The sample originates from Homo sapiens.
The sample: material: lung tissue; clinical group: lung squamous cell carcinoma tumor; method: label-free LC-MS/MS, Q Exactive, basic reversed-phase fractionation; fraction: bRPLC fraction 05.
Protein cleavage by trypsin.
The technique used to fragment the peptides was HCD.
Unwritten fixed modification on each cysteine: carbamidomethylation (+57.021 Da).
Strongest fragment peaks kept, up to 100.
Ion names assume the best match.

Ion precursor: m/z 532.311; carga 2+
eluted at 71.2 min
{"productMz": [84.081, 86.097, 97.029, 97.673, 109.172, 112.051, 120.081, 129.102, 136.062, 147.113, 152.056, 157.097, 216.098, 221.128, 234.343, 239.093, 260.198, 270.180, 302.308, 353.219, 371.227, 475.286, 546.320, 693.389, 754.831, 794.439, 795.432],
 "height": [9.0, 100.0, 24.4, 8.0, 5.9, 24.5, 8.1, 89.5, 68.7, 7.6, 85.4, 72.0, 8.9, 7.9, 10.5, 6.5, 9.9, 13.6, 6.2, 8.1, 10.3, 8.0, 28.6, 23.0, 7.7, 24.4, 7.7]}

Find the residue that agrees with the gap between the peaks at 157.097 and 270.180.
A gap of 113.083 fits leucine or isoleucine (L/I), residue mass 113.084.

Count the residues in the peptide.
9 residues.

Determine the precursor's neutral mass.
It is 1062.607 Da, since (m/z − 1.00728) × 2 gives that value.

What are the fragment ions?
84.081 [Imm-K-NH3], 86.097 [Imm-L/I], 120.081 [Imm-F], 129.102 [a(1)], 147.113 [y(1)], 157.097 [b(1)], 216.098 [int SQ], 260.198 [y(2)], 270.180 [b(2)], 353.219 [b(3)-H2O], 371.227 [b(3)], 475.286 [y(4)], 546.320 [y(5)], 693.389 [y(6)], 794.439 [y(7)]

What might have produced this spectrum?
(+43.01)-LLTFASQLK
P(correct): 99%

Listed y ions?
y1, y2, y4, y5, y6 and y7.